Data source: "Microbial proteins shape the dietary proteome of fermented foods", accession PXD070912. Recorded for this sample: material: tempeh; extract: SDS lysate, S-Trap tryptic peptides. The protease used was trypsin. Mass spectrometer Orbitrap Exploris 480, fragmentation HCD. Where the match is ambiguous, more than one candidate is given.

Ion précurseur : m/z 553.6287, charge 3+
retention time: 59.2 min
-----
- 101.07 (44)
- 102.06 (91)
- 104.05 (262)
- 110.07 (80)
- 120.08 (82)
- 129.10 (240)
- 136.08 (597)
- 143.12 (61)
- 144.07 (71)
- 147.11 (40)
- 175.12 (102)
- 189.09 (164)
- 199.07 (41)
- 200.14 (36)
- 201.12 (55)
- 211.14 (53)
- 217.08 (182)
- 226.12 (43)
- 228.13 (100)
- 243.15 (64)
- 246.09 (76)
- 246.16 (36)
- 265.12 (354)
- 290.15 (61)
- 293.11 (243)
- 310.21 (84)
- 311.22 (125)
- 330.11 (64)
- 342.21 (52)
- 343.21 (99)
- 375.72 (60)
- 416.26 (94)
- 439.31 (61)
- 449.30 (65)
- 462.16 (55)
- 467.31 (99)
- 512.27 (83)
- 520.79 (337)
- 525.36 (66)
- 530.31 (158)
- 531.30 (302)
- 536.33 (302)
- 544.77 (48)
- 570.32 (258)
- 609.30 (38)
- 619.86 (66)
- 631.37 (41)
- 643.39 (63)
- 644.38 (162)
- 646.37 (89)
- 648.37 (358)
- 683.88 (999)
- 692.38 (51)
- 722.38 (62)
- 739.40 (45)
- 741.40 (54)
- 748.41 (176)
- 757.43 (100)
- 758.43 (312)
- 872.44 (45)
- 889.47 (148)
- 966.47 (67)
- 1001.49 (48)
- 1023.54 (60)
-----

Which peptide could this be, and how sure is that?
{"YEAGVVPPARFEAPR": "99%"}

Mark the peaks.
Imm-E	102.06
Imm-F	120.08
Imm-Y	136.08
y1	175.12
AGV internal	228.13
a2	265.12
b2	293.11
y3	343.21
b10++	520.79
y10++	570.32
y11++	619.86
y12++	648.37
y13++	683.88
y14-H2O++	739.40
y14++	748.41

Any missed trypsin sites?
The peptide has 1, after R10.

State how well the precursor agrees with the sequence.
The computed m/z is 553.6265; the error is therefore +4.0 ppm.

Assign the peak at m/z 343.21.
The m/z 343.21 peak is y3, meaning the last 3 residues (APR), charge 1+.

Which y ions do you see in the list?
y1, y3, y10, y11, y12, y13 and y14.